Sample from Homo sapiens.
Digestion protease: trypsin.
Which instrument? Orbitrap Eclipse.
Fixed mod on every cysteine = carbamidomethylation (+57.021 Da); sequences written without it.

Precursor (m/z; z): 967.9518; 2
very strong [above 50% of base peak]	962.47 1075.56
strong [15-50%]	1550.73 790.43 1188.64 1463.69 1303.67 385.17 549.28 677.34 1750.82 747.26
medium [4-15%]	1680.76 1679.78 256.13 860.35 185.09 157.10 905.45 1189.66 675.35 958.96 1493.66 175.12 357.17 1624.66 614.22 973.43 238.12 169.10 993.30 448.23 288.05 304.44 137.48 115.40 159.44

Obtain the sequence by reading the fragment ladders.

The precursor has m/z 967.9518 and charge 2+, which gives a neutral mass of 1933.889 Da.

We read the y series from the C-terminus, starting from water plus a proton (19.018):
y1 175.12: +156.10 = R
y3 448.23: +273.11 = a gap that may be C(+57.02) + L/I, or S + W (this step gives no order)
y4 549.28: +101.05 = T
y5 677.34: +128.06 = Q
y6 790.43: +113.09 = L/I
y7 905.45: +115.02 = D
y8 962.47: +57.02 = G
y9 1075.56: +113.09 = L/I
y10 1188.64: +113.08 = L/I
y11 1303.67: +115.03 = D
y12 1463.69: +160.02 = C(+57.02)
y13 1550.73: +87.04 = S
y14 1679.78: +129.05 = E
y15 1750.82: +71.04 = A
Gap between the last y ion and the whole peptide (MH+): 184.08 = a gap that may be P + S (this step gives no order)

b series (read from the N-terminus; start 1.007, a proton):
b2 185.09: +184.08 = a gap that may be P + S (this step gives no order)
b3 256.13: +71.04 = A
b4 385.17: +129.04 = E
b ion 747.26: +362.09 = a gap, not read here
b ion 860.35: +113.09 = L/I
b ion 973.43: +113.08 = L/I

So far the sequence reads {184.08}AESCDLLGDLQT{273.11}R, with masses in place of the unread parts. Any L could be I.

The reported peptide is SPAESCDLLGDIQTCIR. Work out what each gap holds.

SP weighs 184.085, for the gap of 184.08.
C(+57.02)I weighs 273.115, for the gap of 273.11.
Its calculated mass is 1933.887 Da, and the precursor gives 1933.889.

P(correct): 0.99
Fragment assignments:
ion	m/z
y1	175.12
y3	448.23
y4	549.28
y5	677.34
y6	790.43
y7	905.45
y8	962.47
y9	1075.56
y10	1188.64
y11	1303.67
y12	1463.69
y13	1550.73
y14	1679.78
y15	1750.82
b2	185.09
b3	256.13
b4	385.17
b7	747.26
b8	860.35
b9	973.43
b3-H2O	238.12
b6-H2O	614.22
a2	157.10
a4	357.17
precursor-H2O++	958.96
int. PA	169.10